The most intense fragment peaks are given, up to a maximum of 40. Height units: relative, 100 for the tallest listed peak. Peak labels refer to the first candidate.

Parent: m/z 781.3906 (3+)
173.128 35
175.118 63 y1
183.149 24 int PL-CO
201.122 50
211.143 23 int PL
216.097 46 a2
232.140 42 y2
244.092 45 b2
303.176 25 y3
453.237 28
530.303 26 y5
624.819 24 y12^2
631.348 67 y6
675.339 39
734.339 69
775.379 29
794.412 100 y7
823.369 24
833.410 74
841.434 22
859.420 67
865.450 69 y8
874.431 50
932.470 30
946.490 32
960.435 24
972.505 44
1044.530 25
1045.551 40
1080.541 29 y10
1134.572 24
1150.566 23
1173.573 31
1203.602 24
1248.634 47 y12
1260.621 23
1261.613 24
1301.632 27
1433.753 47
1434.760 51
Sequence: (+57.02)-GEPLTLGPANSPASQAYTNIAGR, speculative, 30%; alternatively GE(+57.02)PLTLGPANSPASQAYTNIAGR, speculative, 5%; alternatively other, fair, 65%
These differ only in where the modification sits.
Measured neutral mass: 2341.150 Da

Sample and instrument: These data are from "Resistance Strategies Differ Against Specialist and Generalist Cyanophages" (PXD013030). Conditions of this sample: organism: Synechococcus; treatment: cyanophage infection. The protein sample was treated with trypsin for digestion. Tandem mass spectra were obtained on Q Exactive by means of HCD fragmentation.